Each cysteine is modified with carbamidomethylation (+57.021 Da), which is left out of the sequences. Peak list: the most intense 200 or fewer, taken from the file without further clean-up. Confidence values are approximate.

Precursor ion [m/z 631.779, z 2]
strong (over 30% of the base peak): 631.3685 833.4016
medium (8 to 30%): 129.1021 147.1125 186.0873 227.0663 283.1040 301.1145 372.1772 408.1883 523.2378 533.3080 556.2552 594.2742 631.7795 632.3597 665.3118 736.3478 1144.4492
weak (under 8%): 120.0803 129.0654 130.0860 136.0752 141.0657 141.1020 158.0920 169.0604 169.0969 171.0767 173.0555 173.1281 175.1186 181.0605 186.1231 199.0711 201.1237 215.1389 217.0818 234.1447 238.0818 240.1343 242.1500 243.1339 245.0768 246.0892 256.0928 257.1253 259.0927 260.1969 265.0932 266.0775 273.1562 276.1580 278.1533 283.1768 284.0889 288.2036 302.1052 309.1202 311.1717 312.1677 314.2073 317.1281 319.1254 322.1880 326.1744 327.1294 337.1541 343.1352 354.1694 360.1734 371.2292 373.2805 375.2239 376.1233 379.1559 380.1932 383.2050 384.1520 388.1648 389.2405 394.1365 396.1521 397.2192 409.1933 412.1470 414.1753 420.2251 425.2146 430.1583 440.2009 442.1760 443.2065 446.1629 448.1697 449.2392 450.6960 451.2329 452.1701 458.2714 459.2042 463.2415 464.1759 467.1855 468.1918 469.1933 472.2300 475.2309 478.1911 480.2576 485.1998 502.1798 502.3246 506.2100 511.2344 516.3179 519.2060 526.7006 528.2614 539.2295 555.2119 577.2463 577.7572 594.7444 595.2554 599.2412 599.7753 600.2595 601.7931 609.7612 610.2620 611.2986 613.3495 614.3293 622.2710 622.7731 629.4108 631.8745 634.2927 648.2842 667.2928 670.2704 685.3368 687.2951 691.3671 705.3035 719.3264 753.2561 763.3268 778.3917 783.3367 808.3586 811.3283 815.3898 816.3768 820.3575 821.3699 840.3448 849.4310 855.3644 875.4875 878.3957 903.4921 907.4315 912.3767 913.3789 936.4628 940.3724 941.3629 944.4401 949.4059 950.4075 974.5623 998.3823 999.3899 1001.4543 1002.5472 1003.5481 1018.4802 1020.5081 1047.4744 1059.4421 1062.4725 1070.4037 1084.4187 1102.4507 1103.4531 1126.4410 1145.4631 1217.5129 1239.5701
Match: EDGQPAAANMMK
Confidence: 0.99
PTMs: none | Formula: C50H83N15O19S2 | Explained intensity: 42% | Cleavages seen: 8 of 11 | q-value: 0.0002
Annotation:
* 147.1125 = y1 +K
* 278.1533 = y2 +M
* 523.2378 = y4 +NM
* 594.2742 = y5 +A
* 665.3118 = y6 +A
* 736.3478 = y7 +A
* 833.4016 = y8 +P
* 1018.4802 = y10 +GQ
* 245.0768 = b2 +ED
* 430.1583 = b4 +GQ
* 129.1021 = y1-H2O
* 130.0860 = y1-NH3
* 506.2100 = y4-NH3
* 577.2463 = y5-NH3
* 648.2842 = y6-NH3
* 719.3264 = y7-NH3
* 816.3768 = y8-NH3
* 944.4401 = y9-NH3
* 1001.4543 = y10-NH3
* 227.0663 = b2-H2O
* 284.0889 = b3-H2O
* 412.1470 = b4-H2O
* 217.0818 = a2
* 622.7731 = parent-H2O++
* 631.7795 = parent++
* 240.1343 = int PAA
* 257.1253 = int AAN
* 301.1145 = int DGQ
* 311.1717 = int PAAA
* 317.1281 = int ANM
* 388.1648 = int AANM
* 425.2146 = int PAAAN
* 448.1697 = int ANMM
* 556.2552 = int PAAANM

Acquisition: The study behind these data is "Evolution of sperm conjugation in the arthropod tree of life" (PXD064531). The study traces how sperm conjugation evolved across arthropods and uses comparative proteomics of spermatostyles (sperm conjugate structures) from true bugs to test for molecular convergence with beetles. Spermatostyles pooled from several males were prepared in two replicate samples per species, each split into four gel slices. Proteins were digested with trypsin. Instrument for these spectra: Orbitrap Fusion Lumos.